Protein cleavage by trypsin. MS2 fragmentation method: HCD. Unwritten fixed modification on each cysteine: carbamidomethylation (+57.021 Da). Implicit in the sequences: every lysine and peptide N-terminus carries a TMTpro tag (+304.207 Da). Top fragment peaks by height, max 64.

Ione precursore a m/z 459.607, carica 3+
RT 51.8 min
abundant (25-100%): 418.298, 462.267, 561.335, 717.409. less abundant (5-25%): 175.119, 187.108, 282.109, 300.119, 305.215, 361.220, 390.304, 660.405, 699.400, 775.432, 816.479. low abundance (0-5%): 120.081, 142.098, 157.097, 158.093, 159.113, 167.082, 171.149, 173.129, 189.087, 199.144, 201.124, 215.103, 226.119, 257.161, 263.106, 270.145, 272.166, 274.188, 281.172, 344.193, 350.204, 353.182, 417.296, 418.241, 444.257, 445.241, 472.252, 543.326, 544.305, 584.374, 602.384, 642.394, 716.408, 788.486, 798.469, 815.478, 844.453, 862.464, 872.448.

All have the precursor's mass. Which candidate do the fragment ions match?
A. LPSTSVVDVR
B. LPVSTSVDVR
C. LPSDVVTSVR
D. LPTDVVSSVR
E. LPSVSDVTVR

(C)
Number of matched b and y ions: 6 for A, 4 for B, 13 for C, 5 for D and 7 for E.

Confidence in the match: secure
Peak identities:
158.093,y1-NH3
159.113,internal SV-CO
171.149,internal VV-CO
173.129,internal VT-CO
175.119,y1
187.108,internal SV
189.087,internal TS
199.144,internal VV
201.124,internal VT
215.103,internal DV
257.161,y2-NH3
272.166,y5-H2O++
274.188,y2
281.172,y5++
282.109,internal PSD-H2O
300.119,internal PSD
305.215,tag ion
344.193,y3-NH3
361.220,y3
390.304,a1
418.298,b1
444.257,y4-H2O
445.241,y4-NH3
462.267,y4
543.326,y5-H2O
544.305,y5-NH3
561.335,y5
584.374,b3-H2O
602.384,b3
642.394,y6-H2O
660.405,y6
699.400,b4-H2O
717.409,b4
775.432,y7
788.486,a5
798.469,b5-H2O
816.479,b5
844.453,y8-H2O
862.464,y8